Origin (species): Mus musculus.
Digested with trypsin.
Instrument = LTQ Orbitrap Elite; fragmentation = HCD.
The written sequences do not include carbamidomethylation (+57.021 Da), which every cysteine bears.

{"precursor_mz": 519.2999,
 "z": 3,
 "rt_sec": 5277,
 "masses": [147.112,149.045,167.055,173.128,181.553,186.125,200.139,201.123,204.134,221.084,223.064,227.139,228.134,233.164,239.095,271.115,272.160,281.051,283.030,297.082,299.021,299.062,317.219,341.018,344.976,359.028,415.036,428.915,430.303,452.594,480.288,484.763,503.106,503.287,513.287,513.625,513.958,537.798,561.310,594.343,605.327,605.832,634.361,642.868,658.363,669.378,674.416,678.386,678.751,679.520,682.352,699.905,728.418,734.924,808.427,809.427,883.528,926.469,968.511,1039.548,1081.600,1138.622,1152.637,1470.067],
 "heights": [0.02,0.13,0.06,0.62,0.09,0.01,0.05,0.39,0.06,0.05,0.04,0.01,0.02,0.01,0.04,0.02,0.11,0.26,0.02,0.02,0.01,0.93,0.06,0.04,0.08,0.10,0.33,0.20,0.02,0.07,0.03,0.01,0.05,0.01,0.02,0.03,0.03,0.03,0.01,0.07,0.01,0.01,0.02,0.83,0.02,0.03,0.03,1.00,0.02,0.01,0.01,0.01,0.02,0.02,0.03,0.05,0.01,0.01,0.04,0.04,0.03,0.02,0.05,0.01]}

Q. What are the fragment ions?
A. y1 147.112, a2 173.128, y2-H2O 186.125, b2 201.123, y2 204.134, b3 272.160, y3 317.219, y11³⁺ 428.915, y4 430.303, y12³⁺ 452.594, y8²⁺ 480.288, precursor-NH3³⁺ 513.625, precursor-NH3³⁺ isotope 513.958, y9²⁺ 537.798, y10²⁺ 594.343, y11-NH3²⁺ 634.361, y11²⁺ 642.868, y12-H2O²⁺ 669.378, y6 674.416, y12²⁺ 678.386, y13²⁺ 734.924

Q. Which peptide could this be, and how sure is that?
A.
* SLAPLDREPFILGK (prob. 99%)